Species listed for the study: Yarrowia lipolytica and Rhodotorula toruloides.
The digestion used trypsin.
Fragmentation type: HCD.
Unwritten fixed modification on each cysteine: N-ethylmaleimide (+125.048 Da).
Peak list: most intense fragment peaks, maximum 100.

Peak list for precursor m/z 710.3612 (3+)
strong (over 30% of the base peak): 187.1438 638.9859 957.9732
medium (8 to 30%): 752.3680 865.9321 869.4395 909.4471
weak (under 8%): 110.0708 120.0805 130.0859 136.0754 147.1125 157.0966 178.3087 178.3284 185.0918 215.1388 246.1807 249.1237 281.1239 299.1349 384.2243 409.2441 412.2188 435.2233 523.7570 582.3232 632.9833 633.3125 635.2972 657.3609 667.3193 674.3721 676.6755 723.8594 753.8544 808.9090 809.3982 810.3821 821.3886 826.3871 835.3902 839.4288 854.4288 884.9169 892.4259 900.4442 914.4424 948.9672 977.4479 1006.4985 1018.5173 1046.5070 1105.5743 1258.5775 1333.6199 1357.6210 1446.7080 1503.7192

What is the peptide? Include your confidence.
TLPSNLGLCVHPDFTYVK
Posterior probability: 99%

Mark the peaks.
110.0708 is imm. H, 120.0805 is imm. F, 130.0859 is y(1)-NH3, 136.0754 is imm. Y, 147.1125 is y(1), 157.0966 is internal-PS-CO, 185.0918 is internal-PS, 187.1438 is a(2), 215.1388 is b(2), 246.1807 is y(2), 249.1237 is internal-FT, 281.1239 is internal-PSN-H2O, 299.1349 is internal-PSN, 409.2441 is y(3), 412.2188 is internal-LPSN, 435.2233 is y(7)++, 582.3232 is internal-PSNLGL, 638.9859 is y(16)+++, 657.3609 is y(5), 667.3193 is y(10)++, 676.6755 is y(17)+++, 723.8594 is y(11)++, 752.3680 is y(12)++, 808.9090 is y(13)++, 865.9321 is y(14)++, 869.4395 is y(7), 900.4442 is y(15)-H2O++, 909.4471 is y(15)++, 948.9672 is y(16)-H2O++, 957.9732 is y(16)++, 1006.4985 is y(8), 1105.5743 is y(9), 1333.6199 is y(10), 1446.7080 is y(11), 1503.7192 is y(12)